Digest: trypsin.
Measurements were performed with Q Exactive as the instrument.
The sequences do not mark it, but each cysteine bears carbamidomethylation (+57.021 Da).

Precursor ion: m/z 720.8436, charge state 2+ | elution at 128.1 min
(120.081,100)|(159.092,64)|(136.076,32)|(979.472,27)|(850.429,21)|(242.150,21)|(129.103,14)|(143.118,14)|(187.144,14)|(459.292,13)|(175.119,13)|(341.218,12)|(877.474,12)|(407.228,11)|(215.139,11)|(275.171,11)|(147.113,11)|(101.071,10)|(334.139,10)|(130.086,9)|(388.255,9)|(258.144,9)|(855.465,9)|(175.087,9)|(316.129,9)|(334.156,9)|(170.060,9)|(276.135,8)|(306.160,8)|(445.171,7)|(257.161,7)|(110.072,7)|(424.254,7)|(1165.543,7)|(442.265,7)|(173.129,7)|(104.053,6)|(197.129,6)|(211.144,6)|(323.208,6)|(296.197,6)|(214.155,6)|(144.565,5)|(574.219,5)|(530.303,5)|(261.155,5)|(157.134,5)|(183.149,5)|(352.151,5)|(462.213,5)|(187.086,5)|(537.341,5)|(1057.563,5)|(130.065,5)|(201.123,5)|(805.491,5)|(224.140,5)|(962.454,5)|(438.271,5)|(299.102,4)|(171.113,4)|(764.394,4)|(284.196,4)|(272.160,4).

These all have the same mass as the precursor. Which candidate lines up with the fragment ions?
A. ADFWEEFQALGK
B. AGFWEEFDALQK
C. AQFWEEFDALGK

B

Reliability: 99%
Peak annotations: y1 147.113, y2 275.171, y3 388.255, y4 459.292, y7 850.429, y8 979.472, y9 1165.543, b3 276.135, b4 462.213, y1-H2O 129.103, y1-NH3 130.086, y2-H2O 257.161, y2-NH3 258.144, y4-NH3 442.265, y8-NH3 962.454, a2 101.071, internal LQ-CO 214.155, internal LQ 242.150, internal FW-CO 306.160, internal WE 316.129, internal FDA 334.139, internal FW 334.156, internal WEE 445.171, immonium F 120.081, immonium W 159.092